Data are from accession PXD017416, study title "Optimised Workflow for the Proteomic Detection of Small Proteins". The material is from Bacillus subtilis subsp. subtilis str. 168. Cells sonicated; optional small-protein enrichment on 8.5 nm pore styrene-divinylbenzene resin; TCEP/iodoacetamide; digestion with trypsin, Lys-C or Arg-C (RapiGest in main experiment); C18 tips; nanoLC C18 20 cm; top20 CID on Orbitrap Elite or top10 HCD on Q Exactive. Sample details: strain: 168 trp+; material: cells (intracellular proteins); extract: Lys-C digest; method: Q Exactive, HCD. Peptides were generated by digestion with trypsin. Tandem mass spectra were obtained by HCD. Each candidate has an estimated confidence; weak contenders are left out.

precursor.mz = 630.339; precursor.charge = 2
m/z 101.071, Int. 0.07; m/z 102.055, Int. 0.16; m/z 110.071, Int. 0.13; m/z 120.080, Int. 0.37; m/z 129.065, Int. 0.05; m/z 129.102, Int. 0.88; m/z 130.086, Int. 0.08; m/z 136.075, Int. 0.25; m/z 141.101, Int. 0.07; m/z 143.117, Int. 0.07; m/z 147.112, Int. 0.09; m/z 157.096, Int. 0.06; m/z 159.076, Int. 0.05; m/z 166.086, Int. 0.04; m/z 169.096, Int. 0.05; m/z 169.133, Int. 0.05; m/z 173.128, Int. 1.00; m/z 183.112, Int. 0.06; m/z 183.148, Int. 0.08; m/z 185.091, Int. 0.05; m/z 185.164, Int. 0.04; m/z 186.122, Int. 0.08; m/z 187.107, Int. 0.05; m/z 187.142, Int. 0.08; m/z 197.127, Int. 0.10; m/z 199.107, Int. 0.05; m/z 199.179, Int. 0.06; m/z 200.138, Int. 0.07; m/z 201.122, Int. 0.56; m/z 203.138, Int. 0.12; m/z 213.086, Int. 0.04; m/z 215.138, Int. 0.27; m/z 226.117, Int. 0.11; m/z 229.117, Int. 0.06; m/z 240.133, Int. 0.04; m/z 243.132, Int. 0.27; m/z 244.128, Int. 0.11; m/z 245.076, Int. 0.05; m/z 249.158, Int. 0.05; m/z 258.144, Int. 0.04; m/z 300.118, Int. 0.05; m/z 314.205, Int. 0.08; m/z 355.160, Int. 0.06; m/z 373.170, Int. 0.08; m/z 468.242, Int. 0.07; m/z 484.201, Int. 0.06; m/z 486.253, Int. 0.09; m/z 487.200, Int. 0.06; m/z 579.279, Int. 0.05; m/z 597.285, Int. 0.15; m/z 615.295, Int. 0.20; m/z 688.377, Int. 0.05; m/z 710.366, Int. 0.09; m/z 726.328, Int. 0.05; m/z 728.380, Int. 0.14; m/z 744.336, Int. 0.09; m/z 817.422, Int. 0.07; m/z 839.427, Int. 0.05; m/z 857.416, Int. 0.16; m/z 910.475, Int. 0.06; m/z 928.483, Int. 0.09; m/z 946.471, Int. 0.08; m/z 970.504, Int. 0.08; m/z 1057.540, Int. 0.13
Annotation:
imm E 102.055
a(2) 173.128
b(2)-H2O 183.112
b(2) 201.122
y(2) 203.138
b(3) 314.205
internal-EDK-H2O 355.160
internal-EDK 373.170
internal-EDKI 486.253
internal-LEED 487.200
y(6) 688.377
y(7) 817.422
b(8)-H2O 910.475
b(8) 928.483
y(8) 946.471
b(9) 1057.540
Assignment: SLLEEDKIELA
Conf.: 0.99
Modified residues: none; Intensity explained: 34%; Bond coverage: 6 of 10; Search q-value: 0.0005; Protein match: Phosphoglycerate kinase (pgk, P40924); Residues: 236-246; Organism: Bacillus subtilis; Neutral mass: 1258.663 Da; Order not fixed by the main ion series: S1-L2, D6-I8, L10-A11